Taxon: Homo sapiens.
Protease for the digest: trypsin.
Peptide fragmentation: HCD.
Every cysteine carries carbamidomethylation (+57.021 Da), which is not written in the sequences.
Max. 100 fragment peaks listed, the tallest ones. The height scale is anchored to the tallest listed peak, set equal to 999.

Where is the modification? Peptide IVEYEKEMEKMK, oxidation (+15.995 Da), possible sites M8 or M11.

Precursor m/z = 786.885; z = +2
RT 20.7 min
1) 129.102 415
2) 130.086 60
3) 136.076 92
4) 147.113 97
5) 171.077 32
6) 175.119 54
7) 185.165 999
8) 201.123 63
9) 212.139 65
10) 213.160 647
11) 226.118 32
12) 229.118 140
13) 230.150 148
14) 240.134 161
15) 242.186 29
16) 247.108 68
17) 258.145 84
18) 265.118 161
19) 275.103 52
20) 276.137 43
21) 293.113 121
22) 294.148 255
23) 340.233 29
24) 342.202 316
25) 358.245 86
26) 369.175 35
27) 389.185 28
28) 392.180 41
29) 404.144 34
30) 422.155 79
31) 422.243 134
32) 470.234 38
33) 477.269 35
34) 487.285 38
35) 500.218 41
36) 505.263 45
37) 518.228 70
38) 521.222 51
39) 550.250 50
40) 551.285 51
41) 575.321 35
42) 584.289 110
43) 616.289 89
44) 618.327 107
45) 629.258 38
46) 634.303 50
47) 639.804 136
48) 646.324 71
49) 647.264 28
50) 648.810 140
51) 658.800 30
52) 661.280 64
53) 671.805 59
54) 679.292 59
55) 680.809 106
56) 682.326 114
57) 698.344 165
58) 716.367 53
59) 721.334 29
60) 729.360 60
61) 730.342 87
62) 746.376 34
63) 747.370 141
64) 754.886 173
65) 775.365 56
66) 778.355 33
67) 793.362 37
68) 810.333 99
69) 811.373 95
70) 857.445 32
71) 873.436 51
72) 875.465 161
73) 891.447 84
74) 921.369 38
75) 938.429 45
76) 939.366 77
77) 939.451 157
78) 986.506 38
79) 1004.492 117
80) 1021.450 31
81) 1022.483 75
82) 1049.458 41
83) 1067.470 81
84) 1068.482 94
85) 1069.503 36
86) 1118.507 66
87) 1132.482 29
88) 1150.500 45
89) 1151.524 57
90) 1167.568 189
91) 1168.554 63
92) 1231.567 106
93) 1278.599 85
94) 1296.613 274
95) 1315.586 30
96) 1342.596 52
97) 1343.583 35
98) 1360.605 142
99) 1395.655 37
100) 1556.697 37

Checked against y2 at 294.148, y3 at 422.243 and b8 at 1022.483: M11 fits, no fit for M8. IVEYEKEMEKM[Oxidation]K, modified at M11.

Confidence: 99%
Ion assignments: 185.165: a2, 213.160: b2, 129.102: y1-H2O, 342.202: b3, 1296.613: y10-CH4SO, 294.148: y2, 1167.568: y9-CH4SO, 754.886: precursor-CH4SO^2, 698.344: y11-CH4SO^2, 265.118: int EY-CO, 875.465: y7-CH4SO, 240.134: int EK-H2O, 230.150: y2-CH4SO, 1360.605: y10, 747.370: y6-CH4SO, 229.118: int VE, 648.810: y10-CH4SO^2, 422.243: y3, 293.113: int EY, 682.326: y5, 584.289: y9-CH4SO^2, 618.327: y5-CH4SO, 680.809: y10^2, 1231.567: y9, 147.113: y1, 811.373: y6, 136.076: Y immonium, 616.289: y9^2, 730.342: y11^2, 358.245: y3-CH4SO, 891.447: b7, 258.145: int EK, 422.155: int EYE, 1022.483: b8, 518.228: int EKEM, 201.123: int VE-CO, 130.086: y1-NH3, 671.805: y10-H2O^2, 1151.524: b9, 1342.596: y10-H2O, 275.103: int EY-H2O, 873.436: b7-H2O, 521.222: int VEYE, 551.285: y4, 634.303: b5, 550.250: int EYEK, 505.263: b4, 276.137: y2-H2O, 392.180: int VEY, 487.285: y4-CH4SO, 470.234: y7^2, 793.362: y6-H2O, 477.269: a4, 1343.583: y10-NH3, 404.144: int EYE-H2O, 721.334: y11-H2O^2, 389.185: int KEM